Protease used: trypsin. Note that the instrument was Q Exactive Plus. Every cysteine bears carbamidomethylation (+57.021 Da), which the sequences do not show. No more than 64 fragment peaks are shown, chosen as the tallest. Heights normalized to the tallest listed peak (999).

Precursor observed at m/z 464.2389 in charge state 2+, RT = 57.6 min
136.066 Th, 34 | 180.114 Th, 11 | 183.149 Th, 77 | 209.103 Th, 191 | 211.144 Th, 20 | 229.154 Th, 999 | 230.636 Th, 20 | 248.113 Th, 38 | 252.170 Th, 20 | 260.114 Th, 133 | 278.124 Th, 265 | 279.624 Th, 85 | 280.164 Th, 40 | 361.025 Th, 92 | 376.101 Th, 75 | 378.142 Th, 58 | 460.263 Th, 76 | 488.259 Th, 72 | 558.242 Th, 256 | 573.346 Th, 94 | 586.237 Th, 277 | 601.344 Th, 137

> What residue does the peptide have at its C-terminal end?
L/I (leucine or isoleucine).

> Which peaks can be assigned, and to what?
y2 229.154
b5 586.237
b3-H3PO4 278.124
a5 558.242
b2 209.103
b6-H3PO4 601.344
b3 376.101
b5-H3PO4 488.259
internal S[Phospho]PI 378.142
y2-H2O 211.144

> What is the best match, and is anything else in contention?
HAS[Phospho]PILPI
P(correct): 99%